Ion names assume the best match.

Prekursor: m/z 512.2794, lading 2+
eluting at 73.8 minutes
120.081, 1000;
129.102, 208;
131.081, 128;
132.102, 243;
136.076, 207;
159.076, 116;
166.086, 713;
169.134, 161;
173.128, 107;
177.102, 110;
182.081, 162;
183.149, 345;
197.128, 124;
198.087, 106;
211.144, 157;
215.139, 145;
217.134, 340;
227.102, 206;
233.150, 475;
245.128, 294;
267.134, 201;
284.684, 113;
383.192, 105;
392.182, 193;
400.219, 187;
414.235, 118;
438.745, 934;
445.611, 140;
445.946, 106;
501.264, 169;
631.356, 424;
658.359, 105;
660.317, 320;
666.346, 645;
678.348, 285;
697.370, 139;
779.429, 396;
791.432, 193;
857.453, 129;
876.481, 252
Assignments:
166.086,y1+ +F
267.134,y2+ +T
666.346,y6+
779.429,y7+ +I
876.481,y8+ +P
438.745,y8++
245.128,b2+ +FP
658.359,b6+
217.134,a2+
183.149,int PI-CO
211.144,int PI
383.192,int PIGD
400.219,int GDKV
414.235,int IGDK
120.081,imm. F
Candidate sequences:
#1 FPIGDKVTF	0.99
Modifications: none | Calculated mass: 1022.5437 Da | Error: +0.6 ppm | Explained intensity: 55% | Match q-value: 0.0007 | Protein: Actin-binding LIM protein 3 (ABLIM3, O94929) | Species: Homo sapiens | Neutral mass: 1022.544 Da | Residues whose order the peaks leave open: G4-K6

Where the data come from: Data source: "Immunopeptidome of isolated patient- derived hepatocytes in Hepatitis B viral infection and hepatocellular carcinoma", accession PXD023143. Biological source: Homo sapiens. The sample: extract: HLA-I bound peptides (immunoprecipitation). The peptides were measured without protease digestion. For these measurements the instrument was Orbitrap Fusion Lumos and fragmentation was done by HCD.